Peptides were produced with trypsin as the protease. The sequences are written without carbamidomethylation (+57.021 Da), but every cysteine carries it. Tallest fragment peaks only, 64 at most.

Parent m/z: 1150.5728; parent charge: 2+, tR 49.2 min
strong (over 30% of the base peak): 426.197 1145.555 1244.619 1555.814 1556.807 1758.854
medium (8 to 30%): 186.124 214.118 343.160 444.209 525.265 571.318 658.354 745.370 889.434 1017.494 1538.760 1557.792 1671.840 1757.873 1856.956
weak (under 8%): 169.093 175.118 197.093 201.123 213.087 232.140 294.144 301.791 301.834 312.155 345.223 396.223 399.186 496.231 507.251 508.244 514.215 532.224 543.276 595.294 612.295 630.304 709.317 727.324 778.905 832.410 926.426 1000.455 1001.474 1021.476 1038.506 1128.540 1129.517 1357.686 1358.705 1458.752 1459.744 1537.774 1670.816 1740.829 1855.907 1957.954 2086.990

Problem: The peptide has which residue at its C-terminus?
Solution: Arginine (R).

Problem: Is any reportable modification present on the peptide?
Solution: None.

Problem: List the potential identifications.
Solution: NVETVSDPTIVQQGSSSPELGR 0.99

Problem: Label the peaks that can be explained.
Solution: [(175.118, "y1"), (186.124, "a2"), (197.093, "b2-NH3"), (201.123, "internal TV"), (213.087, "internal DP"), (214.118, "b2"), (232.140, "y2"), (343.160, "b3"), (345.223, "y3"), (399.186, "internal VSDP"), (426.197, "b4-H2O"), (444.209, "b4"), (525.265, "b5-H2O"), (543.276, "b5"), (571.318, "y5"), (612.295, "b6-H2O"), (630.304, "b6"), (658.354, "y6"), (727.324, "b7-H2O"), (745.370, "y7"), (832.410, "y8"), (889.434, "y9"), (926.426, "b9-NH3"), (1000.455, "y10-NH3"), (1017.494, "y10"), (1038.506, "b10-H2O"), (1128.540, "y11-NH3"), (1145.555, "y11"), (1244.619, "y12"), (1357.686, "y13"), (1458.752, "y14"), (1537.774, "b15-H2O"), (1538.760, "b15-NH3"), (1555.814, "y15"), (1670.816, "y16"), (1740.829, "y17-NH3"), (1757.873, "y17"), (1856.956, "y18"), (1957.954, "y19"), (2086.990, "y20")]